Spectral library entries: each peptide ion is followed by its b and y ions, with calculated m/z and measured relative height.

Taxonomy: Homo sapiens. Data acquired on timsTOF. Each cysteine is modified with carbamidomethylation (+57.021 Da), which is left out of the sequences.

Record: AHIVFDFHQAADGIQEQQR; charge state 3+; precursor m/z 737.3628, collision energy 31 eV
322.187 261 b3
421.256 774 b4
429.725 512 y7(2+)
431.236 559 y3
548.272 333 b9(2+)
568.324 195 b5
583.791 999 b10(2+)
619.309 512 b11(2+)
676.823 630 b12(2+)
683.351 451 b6
688.337 343 y5
705.333 492 b13(2+)
761.875 323 b14(2+)
764.369 579 y13(2+)
801.421 569 y6
830.420 292 b7
858.443 333 y7
890.426 353 b16(2+)
895.416 579 y15(2+)
944.950 241 y16(2+)
973.470 215 y8
1001.492 461 y17(2+)
1044.507 261 y9
1115.544 318 y10
1243.603 179 y11
1380.661 307 y12

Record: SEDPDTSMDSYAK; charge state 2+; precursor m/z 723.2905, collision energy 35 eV
217.082 317 b2
332.109 360 b3
381.213 570 y3
429.162 266 b4
468.245 343 y4
544.189 154 b5
583.272 472 y5
645.236 321 b6
714.313 999 y6
732.268 180 b7
801.345 407 y7
863.309 416 b8
902.392 399 y8
1017.419 334 y9
1114.472 489 y10
1228.431 279 b11
1229.499 459 y11
1299.468 257 b12

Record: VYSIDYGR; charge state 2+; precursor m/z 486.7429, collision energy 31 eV
263.139 293 b2
395.204 462 y3
510.231 169 y4
623.315 492 y5
710.347 999 y6
873.410 408 y7

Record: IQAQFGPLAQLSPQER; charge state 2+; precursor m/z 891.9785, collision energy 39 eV
242.150 229 b2
313.187 213 b3
441.246 612 b4
529.273 608 y4
588.314 387 b5
616.305 999 y5
645.336 130 b6
729.389 130 y6
742.388 190 b7
855.472 249 b8
857.448 197 y7
926.509 403 b9
928.485 197 y8
1041.569 170 y9
1054.568 355 b10
1138.621 454 y10
1167.652 166 b11
1195.643 150 y11
1342.711 245 y12
1470.770 154 y13
1541.807 265 y14
1608.838 284 b15

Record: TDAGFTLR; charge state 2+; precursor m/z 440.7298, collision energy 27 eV
217.082 364 b2
345.140 116 b4
389.251 98 y3
536.319 74 y4
593.341 836 y5
664.378 999 y6
779.405 407 y7

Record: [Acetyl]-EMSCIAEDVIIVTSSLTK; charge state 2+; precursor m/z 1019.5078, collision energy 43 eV
303.101 624 b2
550.164 548 b4
636.356 347 y6
663.248 999 b5
734.285 638 b6
735.425 853 y7
848.509 389 y8
863.327 506 b7
961.593 513 y9
978.354 493 b8
1077.423 416 b9
1175.688 472 y11
1190.507 305 b10
1303.591 506 b11
1304.731 257 y12
1375.768 631 y13
1488.852 298 y14

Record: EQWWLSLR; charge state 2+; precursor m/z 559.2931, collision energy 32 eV
258.108 242 b2
288.203 148 y2
375.235 297 y3
444.188 544 b3
488.319 541 y4
674.398 915 y5
860.478 999 y6
943.467 264 b7
988.536 171 y7

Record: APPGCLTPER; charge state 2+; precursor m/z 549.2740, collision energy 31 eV
304.162 738 y2
323.171 936 b4
401.214 909 y3
502.262 441 y4
615.346 837 y5
775.377 684 y6
832.398 792 y7
929.451 999 y8

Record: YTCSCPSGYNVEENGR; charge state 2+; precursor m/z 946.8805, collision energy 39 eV
425.149 656 b3
475.226 442 y4
512.181 976 b4
604.269 602 y5
672.212 999 b5
703.337 366 y6
817.380 381 y7
856.296 473 b7
913.318 519 b8
980.443 587 y8
1037.465 221 y9
1076.381 297 b9
1124.497 412 y10
1190.424 275 b10
1221.549 739 y11
1289.493 366 b11
1381.580 458 y12
1468.612 267 y13

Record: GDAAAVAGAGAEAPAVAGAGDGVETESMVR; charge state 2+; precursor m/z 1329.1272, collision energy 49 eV
485.235 504 b6
492.260 470 y4
556.273 479 b7
613.294 386 b8
684.331 428 b9
722.350 353 y6
812.390 227 b11
851.393 462 y7
941.432 495 b12
1012.469 311 b13
1179.531 613 y11
1250.568 344 y12
1307.590 999 y13
1407.686 269 b18
1478.723 571 b19
1645.785 277 y17

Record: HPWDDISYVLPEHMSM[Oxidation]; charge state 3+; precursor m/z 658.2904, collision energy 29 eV
235.119 292 b2
374.144 318 y6(2+)
430.686 440 y7(2+)
507.719 559 b8(2+)
521.185 258 y4
557.254 411 b9(2+)
561.752 423 y9(2+)
650.227 313 y5
651.252 237 b5
747.280 999 y6
764.336 199 b6
851.368 423 b7
860.364 406 y7
959.432 300 y8
1014.432 343 b8
1113.500 504 b9
1122.496 245 y9
1226.584 106 b10

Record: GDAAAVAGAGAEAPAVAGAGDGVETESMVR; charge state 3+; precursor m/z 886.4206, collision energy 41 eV
274.187 999 y2
386.167 426 b5
485.235 514 b6
492.260 272 y4
556.273 411 b7
613.294 668 b8
621.302 573 y5
684.331 242 b9
739.351 683 y15(2+)
823.396 470 y17(2+)
851.393 470 y7
858.915 661 y18(2+)
941.432 220 b12
1007.483 463 y9
1012.469 426 b13
1179.531 301 y11
1180.559 397 b15
1307.590 367 y13
1378.627 228 y14

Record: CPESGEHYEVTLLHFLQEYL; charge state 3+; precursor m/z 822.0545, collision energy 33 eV
295.165 999 y2
424.208 253 y3
545.201 661 b9(2+)
594.735 485 b10(2+)
645.259 591 b11(2+)
660.229 528 b6
665.350 352 y5
701.801 577 b12(2+)
758.343 394 b13(2+)
797.288 422 b7
956.949 809 b16(2+)
1020.978 204 b17(2+)
1085.499 464 b18(2+)
1104.036 584 y18(2+)
1167.031 570 b19(2+)
1276.694 338 y10
1375.762 218 y11

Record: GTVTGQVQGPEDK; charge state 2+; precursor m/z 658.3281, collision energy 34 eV
258.145 426 b3
359.193 426 b4
488.235 999 y4
544.273 294 b6
545.257 301 y5
643.341 668 b7
673.315 624 y6
771.400 441 b8
772.384 433 y7
828.421 940 b9
900.442 367 y8
957.464 492 y9
1058.511 382 y10